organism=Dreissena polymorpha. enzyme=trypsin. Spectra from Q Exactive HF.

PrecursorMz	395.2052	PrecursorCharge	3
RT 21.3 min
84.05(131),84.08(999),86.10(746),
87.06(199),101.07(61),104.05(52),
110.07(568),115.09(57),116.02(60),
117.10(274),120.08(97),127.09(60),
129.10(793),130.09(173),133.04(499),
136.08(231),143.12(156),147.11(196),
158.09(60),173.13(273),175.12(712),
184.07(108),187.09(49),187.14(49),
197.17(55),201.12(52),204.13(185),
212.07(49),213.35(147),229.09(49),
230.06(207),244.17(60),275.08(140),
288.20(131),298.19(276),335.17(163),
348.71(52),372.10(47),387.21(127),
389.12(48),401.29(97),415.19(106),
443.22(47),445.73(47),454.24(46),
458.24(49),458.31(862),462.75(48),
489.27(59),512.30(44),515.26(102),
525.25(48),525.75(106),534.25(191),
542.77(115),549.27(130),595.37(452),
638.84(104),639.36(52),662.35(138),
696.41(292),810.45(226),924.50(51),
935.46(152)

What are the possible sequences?
VC[Carbamidomethyl]NNTHGLIR, probability 99%

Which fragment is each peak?
175.12: y1, 288.20: y2, 401.29: y3, 458.31: y4, 595.37: y5, 298.19: y5++, 696.41: y6, 348.71: y6++, 810.45: y7, 924.50: y8, 462.75: y8++, 542.77: y9++, 158.09: y1-NH3, 454.24: y8-NH3++, 534.25: y9-NH3++, 229.09: internal NN, 275.08: internal C[Carbamidomethyl]N, 389.12: internal C[Carbamidomethyl]NN, 86.10: imm(L/I), 87.06: imm(N), 110.07: imm(H), 133.04: imm(C(cam))